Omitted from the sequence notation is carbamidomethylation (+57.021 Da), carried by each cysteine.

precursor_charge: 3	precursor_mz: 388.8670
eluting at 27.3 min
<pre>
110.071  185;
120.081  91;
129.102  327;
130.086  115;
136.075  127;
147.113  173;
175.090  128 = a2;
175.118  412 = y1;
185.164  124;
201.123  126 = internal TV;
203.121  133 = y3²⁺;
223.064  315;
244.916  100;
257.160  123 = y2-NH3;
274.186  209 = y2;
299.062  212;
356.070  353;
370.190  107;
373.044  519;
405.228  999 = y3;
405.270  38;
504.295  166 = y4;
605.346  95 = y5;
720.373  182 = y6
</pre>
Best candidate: MAK(gg)DTVMVR
Estimated probability: 99%
PTMs: a diglycine remnant of ubiquitin on K3
Formula: C47H85N15O15S2
Calculated monoisotopic mass: 1163.5791 Da
Cleavages seen: 6 of 8
From protein: Titin (Ttn, A2ASS6)
Protein positions: 1231-1239

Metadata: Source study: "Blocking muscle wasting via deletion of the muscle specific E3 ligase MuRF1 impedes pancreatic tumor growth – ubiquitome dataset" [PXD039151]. Biological source: Mus musculus. Sample conditions: material: tibialis anterior muscle (pooled); extract: diGly (K-ε-GG) ubiquitin remnant peptide enrichment. Proteins were digested with trypsin. Fragmentation by HCD; spectra measured on Orbitrap Fusion Lumos.